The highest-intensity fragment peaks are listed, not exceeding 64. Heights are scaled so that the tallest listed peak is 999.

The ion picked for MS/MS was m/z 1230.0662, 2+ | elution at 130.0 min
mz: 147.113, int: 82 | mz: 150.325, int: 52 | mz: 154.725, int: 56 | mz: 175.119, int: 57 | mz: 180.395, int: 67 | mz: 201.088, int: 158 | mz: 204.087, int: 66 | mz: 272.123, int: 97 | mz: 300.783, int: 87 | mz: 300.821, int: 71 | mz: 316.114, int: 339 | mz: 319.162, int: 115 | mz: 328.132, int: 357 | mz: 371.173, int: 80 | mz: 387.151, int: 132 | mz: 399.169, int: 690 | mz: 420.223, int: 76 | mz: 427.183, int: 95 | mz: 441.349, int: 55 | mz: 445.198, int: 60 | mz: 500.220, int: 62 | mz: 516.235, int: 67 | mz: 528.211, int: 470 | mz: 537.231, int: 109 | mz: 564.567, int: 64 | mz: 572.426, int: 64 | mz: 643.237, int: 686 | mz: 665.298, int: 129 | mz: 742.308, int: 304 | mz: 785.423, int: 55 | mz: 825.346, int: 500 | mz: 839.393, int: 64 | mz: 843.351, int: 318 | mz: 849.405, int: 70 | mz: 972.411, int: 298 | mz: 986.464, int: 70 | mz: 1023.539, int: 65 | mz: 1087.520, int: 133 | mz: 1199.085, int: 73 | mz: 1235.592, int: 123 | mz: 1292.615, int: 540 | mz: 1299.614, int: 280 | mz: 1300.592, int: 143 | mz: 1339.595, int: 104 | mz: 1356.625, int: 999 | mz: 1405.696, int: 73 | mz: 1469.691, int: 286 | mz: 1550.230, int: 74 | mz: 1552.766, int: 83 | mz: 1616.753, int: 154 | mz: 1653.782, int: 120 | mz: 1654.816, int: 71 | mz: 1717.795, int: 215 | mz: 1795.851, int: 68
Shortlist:
#1 C(pyrocam)LAAEDVTFIGPDTHAIQAM(ox)GDK (confidence 0.70)
#2 anything else (confidence 0.30)
Observed mass: 2458.118 Da
Assignments: 147.113 -> y1; 201.088 -> int AE; 272.123 -> int AAE; 316.114 -> int AED; 319.162 -> y3; 328.132 -> b3; 371.173 -> a4; 387.151 -> int AAED; 399.169 -> b4; 500.220 -> a5; 528.211 -> b5; 537.231 -> y5; 643.237 -> b6; 665.298 -> y6; 742.308 -> b7; 825.346 -> b8-H2O; 843.351 -> b8; 849.405 -> y8; 972.411 -> b9-H2O; 986.464 -> y9; 1087.520 -> y10; 1235.592 -> y12-CH4SO; 1292.615 -> y13-CH4SO; 1299.614 -> y12; 1339.595 -> y13-NH3; 1356.625 -> y13; 1405.696 -> y14-CH4SO; 1469.691 -> y14; 1552.766 -> y15-CH4SO; 1616.753 -> y15; 1717.795 -> y16

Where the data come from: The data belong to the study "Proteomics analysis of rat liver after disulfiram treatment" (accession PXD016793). Organism(s): Rattus norvegicus. Sample details: strain: Sprague-Dawley; material: liver; treatment: disulfiram; dose: 100 mg/kg body weight; medium: standard diet; time: 12 weeks. Peptides were generated by digestion with trypsin. The fragmentation method was HCD, and the measurements were made on Q Exactive.